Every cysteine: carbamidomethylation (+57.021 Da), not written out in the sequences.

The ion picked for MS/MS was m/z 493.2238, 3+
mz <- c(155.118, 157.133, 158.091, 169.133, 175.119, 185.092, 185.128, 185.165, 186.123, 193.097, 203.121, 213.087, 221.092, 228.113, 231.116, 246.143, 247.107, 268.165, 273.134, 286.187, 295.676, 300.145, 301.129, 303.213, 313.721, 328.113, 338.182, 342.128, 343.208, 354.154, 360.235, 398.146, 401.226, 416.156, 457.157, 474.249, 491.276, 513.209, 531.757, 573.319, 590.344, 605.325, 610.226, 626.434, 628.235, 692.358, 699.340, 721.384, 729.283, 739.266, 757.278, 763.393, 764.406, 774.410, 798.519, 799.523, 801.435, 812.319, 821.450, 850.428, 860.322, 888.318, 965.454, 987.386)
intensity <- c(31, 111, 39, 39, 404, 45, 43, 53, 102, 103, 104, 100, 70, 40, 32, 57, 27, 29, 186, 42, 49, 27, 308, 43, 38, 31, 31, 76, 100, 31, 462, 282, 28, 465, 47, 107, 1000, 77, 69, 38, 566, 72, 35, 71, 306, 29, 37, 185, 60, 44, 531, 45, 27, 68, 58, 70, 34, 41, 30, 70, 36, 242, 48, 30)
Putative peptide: HYDPDEMVMGKR (0.99)
Elemental formula: C62H96N18O20S2 | Calculated monoisotopic mass: 1476.6490 Da | Error: +0.4 ppm | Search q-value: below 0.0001 | Source protein: Xylose isomerase (xylA, Q5LV46) | Residues: 26-37 | Neutral mass: 1476.650 Da | Order not fixed by the main ion series: H1-Y2
Peak assignments:
158.091	y1-NH3
175.119	y1
185.092	internal DP-CO
186.123	internal GK
203.121	internal MV-CO
213.087	internal DP
231.116	internal MV
246.143	y4++
273.134	a2
286.187	y2-NH3
295.676	y5++
301.129	b2
303.213	y2
328.113	internal DPD
342.128	internal PDE
343.208	y3-NH3
360.235	y3
398.146	b3-H2O
416.156	b3
457.157	internal DPDE
474.249	y4-NH3
491.276	y4
513.209	b4
531.757	y9++
573.319	y5-NH3
590.344	y5
610.226	b5-H2O
628.235	b5
721.384	y6
729.283	a6
739.266	b6-H2O
757.278	b6
850.428	y7
860.322	a7
888.318	b7
965.454	y8
987.386	b8

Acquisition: Organisms in this study: Alteromonas macleodii and Ruegeria pomeroyi DSS-3. Recorded for this sample: strain: DSS-3; material: cells; medium: glucose + acetate. The protein sample was treated with trypsin for digestion. The instrument used was Orbitrap Fusion.